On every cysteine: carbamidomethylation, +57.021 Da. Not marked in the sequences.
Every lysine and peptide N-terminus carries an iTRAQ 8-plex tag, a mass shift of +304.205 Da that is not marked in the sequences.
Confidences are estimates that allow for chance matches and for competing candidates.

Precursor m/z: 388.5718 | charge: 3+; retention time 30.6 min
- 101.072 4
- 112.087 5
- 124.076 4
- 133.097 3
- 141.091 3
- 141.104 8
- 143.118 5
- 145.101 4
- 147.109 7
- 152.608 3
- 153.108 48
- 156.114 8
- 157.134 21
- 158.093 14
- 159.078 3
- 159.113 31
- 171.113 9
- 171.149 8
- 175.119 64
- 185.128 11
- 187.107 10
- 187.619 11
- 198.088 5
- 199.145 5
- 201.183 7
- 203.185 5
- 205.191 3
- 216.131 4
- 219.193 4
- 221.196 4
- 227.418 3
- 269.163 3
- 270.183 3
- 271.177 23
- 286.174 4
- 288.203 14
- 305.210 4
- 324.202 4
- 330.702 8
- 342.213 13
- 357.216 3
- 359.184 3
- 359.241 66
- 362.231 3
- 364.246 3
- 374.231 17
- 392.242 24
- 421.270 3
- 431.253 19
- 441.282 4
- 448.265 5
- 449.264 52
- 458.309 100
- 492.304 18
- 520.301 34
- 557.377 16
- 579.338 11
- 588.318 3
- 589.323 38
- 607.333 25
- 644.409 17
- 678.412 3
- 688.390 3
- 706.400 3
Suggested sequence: SGASVVAIR
Reliability: 99%
Calculated mass: 1162.6977 Da; Intensity explained: 79%; Bond coverage: 8 of 8; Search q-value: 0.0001; Observed mass: 1162.694 Da
Peaks accounted for: imm R-NH3 112.087 | internal VA-CO 143.118 | internal AI-CO 157.134 | y1-NH3 158.093 | internal AS 159.078 | internal SV-CO 159.113 | internal VA 171.113 | internal VV-CO 171.149 | y1 175.119 | internal AI 185.128 | internal SV 187.107 | internal VV 199.145 | internal VVA 270.183 | y2-NH3 271.177 | internal SVV 286.174 | y2 288.203 | y3-NH3 342.213 | internal ASVV 357.216 | y3 359.241 | a1 364.246 | b1 392.242 | a2 421.270 | b2-H2O 431.253 | y4-NH3 441.282 | b2 449.264 | y4 458.309 | a3 492.304 | b3 520.301 | y5 557.377 | a4 579.338 | b4-H2O 589.323 | b4 607.333 | y6 644.409 | a5 678.412 | b5-H2O 688.390 | b5 706.400

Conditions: Organism: Capra hircus. Conditions of this sample: strain: Anhui white goat; material: ovary; itraq mix: prepubertal and pubertal ovaries. Enzymatic digestion was performed using trypsin. Mass spectrometer: Q Exactive HF.